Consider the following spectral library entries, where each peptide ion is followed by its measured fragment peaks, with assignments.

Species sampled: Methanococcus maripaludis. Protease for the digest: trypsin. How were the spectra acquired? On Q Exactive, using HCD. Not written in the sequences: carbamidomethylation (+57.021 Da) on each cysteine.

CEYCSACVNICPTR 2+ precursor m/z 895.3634
127.087  4%,
130.834  3%,
133.043  19% <a_1>,
136.076  22% <immonium Y>,
161.038  3%,
171.077  8%,
175.119  22% <y_1>,
181.061  3%,
181.098  12%,
185.165  9%,
199.055  9%,
199.072  17%,
213.160  10%,
216.376  7%,
227.049  3%,
262.086  42% <a_2>,
272.070  6% <b_2-H2O>,
273.054  5%,
288.119  4%,
290.081  100% <b_2>,
301.097  4% <internal CSA-H2O>,
314.208  3%,
319.107  5% <internal CSA>,
320.124  3%,
324.102  10% <internal YC>,
338.182  5%,
356.193  7% <y_3-NH3>,
373.220  54% <y_3>,
393.123  4%,
401.287  4%,
425.150  8% <a_3>,
435.134  6% <b_3-H2O>,
453.145  48% <b_3>,
464.162  3%,
470.172  10%,
516.225  10% <y_4-NH3>,
522.167  5%,
533.251  64% <y_4>,
585.177  4% <a_4>,
591.186  4%,
613.176  6% <b_4>,
646.334  16% <y_5>,
706.382  4%,
714.893  6%,
718.966  3%,
743.354  6% <y_6-NH3>,
753.236  4% <b_6-H2O>,
760.378  58% <y_6>,
799.467  6%,
812.956  3%,
820.969  9%,
838.476  3%,
855.507  6%,
859.447  31% <y_7>,
883.535  5%,
886.354  4% <precursor-H2O 2+>,
926.542  7%,
1019.477  63% <y_8>,
1090.515  54% <y_9>,
1160.529  3% <y_10-NH3>,
1177.547  95% <y_10>,
1320.552  5% <y_11-NH3>,
1337.579  76% <y_11>,
1500.640  49% <y_12>
Conf.: secure

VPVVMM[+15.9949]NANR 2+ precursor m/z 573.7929
84.045  7%,
84.082  16%,
86.097  19%,
87.056  10% <immonium N>,
101.072  7%,
110.072  15%,
112.088  6% <immonium R-NH3>,
127.087  19%,
129.103  9%,
136.076  12%,
141.103  48%,
158.093  4% <y_1-NH3>,
169.098  33%,
169.134  80% <a_2>,
171.150  5%,
175.120  33% <y_1>,
183.114  4%,
186.088  4% <internal NA>,
197.129  100% <b_2>,
200.140  8%,
212.104  9%,
283.140  6%,
288.204  4%,
296.198  44% <b_3>,
303.397  6%,
360.200  4% <y_3>,
367.271  7% <a_4>,
376.664  4% <y_6 2+>,
395.266  8% <b_4>,
474.245  11% <y_4>,
492.260  13% <y_9-CH4SO 2+>,
524.259  55% <y_9 2+>,
530.343  22%,
543.281  4%,
551.792  21%,
557.277  10% <y_5-CH4SO>,
621.279  16% <y_5>,
631.391  5%,
632.392  6%,
633.396  6%,
688.321  30% <y_6-CH4SO>,
704.415  5%,
705.414  5%,
747.419  4%,
748.422  5%,
752.320  44% <y_6>,
787.391  42% <b_7>,
819.442  4%,
820.447  6%,
851.389  63% <y_7>,
863.447  5%,
886.458  22% <y_8-CH4SO>,
917.458  4%,
933.489  9%,
934.486  20%,
950.458  28% <y_8>,
959.466  4%,
960.468  12%,
977.492  13%,
983.513  8% <y_9-CH4SO>,
1005.527  18%,
1031.504  11%,
1047.510  10% <y_9>,
1048.528  12%
Conf.: secure

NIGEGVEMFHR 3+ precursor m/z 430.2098
97.065  7%,
101.072  6%,
102.056  21% <immonium E>,
104.053  9% <immonium M>,
106.460  6%,
110.072  19% <immonium H>,
120.081  27% <immonium F>,
123.081  11%,
127.087  17%,
129.103  31% <internal GV-CO>,
136.076  35%,
139.076  5%,
141.066  15%,
141.102  14%,
155.118  27%,
157.098  7% <internal GV>,
157.134  6%,
158.045  6%,
159.077  21% <internal GE-CO>,
169.086  10%,
173.129  8%,
175.119  49% <y_1>,
183.114  22%,
185.056  10%,
185.129  7%,
185.165  30%,
187.072  24% <internal GE>,
197.129  5%,
200.129  6%,
200.140  100% <a_2>,
201.124  6%,
203.067  5%,
213.160  11%,
216.098  9%,
216.639  11%,
216.654  8%,
228.135  13% <b_2>,
231.062  17%,
240.135  6%,
244.093  22% <internal GEG>,
249.160  8%,
274.189  6%,
295.152  7% <y_2-NH3>,
297.156  7%,
303.390  6%,
312.178  28% <y_2>,
315.166  6%,
316.114  7%,
351.163  11% <y_5-H2O 2+>,
377.728  7%,
395.229  9%,
395.523  8%,
438.213  9% <y_7 2+>,
459.247  39% <y_3>,
493.730  7% <y_8-H2O 2+>,
558.372  10%,
574.332  9%,
575.333  9%,
590.287  34% <y_4>,
645.370  14%,
646.371  36%,
719.330  56% <y_5>,
875.421  24% <y_7>,
1071.470  5%
Conf.: secure

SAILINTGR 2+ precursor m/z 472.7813
69.071  3%,
70.066  21%,
72.082  37%,
74.061  4% <immonium T>,
84.045  3%,
84.082  11%,
86.097  100% <immonium L/I>,
87.056  2% <immonium N>,
100.076  2%,
101.072  2%,
102.056  4%,
110.072  28%,
112.088  3% <immonium R-NH3>,
120.081  6%,
127.087  11%,
129.103  8%,
131.082  9% <a_2>,
136.076  7%,
142.123  4%,
145.098  3%,
155.082  4%,
157.134  3%,
158.093  3% <y_1-NH3>,
159.077  13% <b_2>,
173.093  4%,
175.119  16% <y_1>,
177.103  2%,
185.165  4%,
193.109  4%,
199.181  11% <internal IL-CO>,
201.124  7%,
227.140  4%,
227.176  7% <internal IL>,
228.135  2% <internal IN>,
239.114  3%,
249.099  2%,
254.150  5% <b_3-H2O>,
256.166  2%,
267.109  4%,
272.159  14% <b_3>,
272.173  5%,
303.394  2%,
311.173  2% <internal INT-H2O>,
329.183  3% <internal INT>,
333.188  4% <y_3>,
335.183  2%,
346.185  5%,
352.697  4%,
367.193  3%,
374.218  3%,
385.252  3%,
388.214  5%,
402.194  3%,
417.221  7%,
423.733  4%,
430.206  2% <y_4-NH3>,
447.232  14% <y_4>,
516.291  11%,
560.317  31% <y_5>,
615.354  3%,
672.380  10%,
673.401  28% <y_6>,
771.452  2%,
786.483  4% <y_7>
Conf.: secure

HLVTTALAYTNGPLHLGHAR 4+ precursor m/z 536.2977
155.082  7% <internal GP>,
169.086  14%,
175.120  36% <y_1>,
183.150  7%,
187.144  9%,
192.102  10%,
197.129  8%,
207.114  20% <internal AY-CO>,
216.642  9%,
216.653  7%,
223.156  17% <a_2>,
235.108  10% <internal AY>,
237.124  13% <internal YT-CO>,
246.156  14% <y_2>,
251.151  41% <b_2>,
258.650  8%,
265.118  10% <internal YT>,
269.125  10% <internal NGP>,
274.188  7%,
299.062  11%,
303.175  16% <b_6-H2O 2+>,
318.181  9%,
332.208  12% <b_3-H2O>,
345.695  21% <y_6 2+>,
350.220  12% <b_3>,
383.215  7% <y_3>,
405.224  7% <internal GPLH>,
433.255  11% <b_4-H2O>,
440.237  72% <y_4>,
450.763  20% <y_8 2+>,
479.273  47% <y_9 2+>,
484.266  9%,
505.252  21%,
516.293  10%,
518.775  7%,
519.269  22%,
524.282  8%,
527.783  23% <y_10-NH3 2+>,
534.304  25% <b_5-H2O>,
552.315  13% <b_5>,
553.321  72% <y_5>,
577.812  17% <y_11-H2O 2+>,
578.308  19% <y_11-NH3 2+>,
579.324  11%,
586.819  62% <y_11 2+>,
592.311  10%,
595.358  9% <a_6>,
605.341  50% <b_6-H2O>,
623.353  100% <b_6>,
626.854  8%,
644.332  7%,
659.345  15% <y_12-H2O 2+>,
659.842  20% <y_12-NH3 2+>,
668.351  61% <y_12 2+>,
690.380  54% <y_6>,
694.863  11% <y_13-H2O 2+>,
695.359  14% <y_13-NH3 2+>,
703.870  35% <y_13 2+>,
736.436  41% <b_7>,
803.465  8% <y_7>,
807.474  28% <b_8>,
900.519  22% <y_8>,
957.539  29% <y_9>,
1071.583  15% <b_10>
Conf.: secure